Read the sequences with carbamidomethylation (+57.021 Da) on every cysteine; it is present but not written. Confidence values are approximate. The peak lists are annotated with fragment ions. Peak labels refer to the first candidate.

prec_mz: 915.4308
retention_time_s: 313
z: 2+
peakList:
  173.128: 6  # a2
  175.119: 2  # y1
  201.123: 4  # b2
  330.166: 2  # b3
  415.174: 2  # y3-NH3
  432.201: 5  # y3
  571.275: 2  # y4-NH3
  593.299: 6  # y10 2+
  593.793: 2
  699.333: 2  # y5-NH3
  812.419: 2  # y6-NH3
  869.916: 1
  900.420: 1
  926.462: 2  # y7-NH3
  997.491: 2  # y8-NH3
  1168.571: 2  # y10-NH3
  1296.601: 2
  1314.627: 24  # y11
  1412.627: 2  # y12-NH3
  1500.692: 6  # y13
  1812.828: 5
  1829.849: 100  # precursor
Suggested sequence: SLEADEGNANIQRPCR
P(correct): 0.90
Other candidates: nothing close
Calculated monoisotopic mass: 1828.8486 Da
Precursor error: -0.9 ppm
Explained intensity: 93%
Cleavages seen: 6 of 15
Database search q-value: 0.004
Observed mass: 1828.847 Da

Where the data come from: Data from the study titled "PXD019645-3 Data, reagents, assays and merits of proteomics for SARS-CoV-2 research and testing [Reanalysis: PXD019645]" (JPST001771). Recorded for this sample: material: cells. Proteolysis was carried out with trypsin. What were the spectra measured on? Orbitrap Fusion Lumos.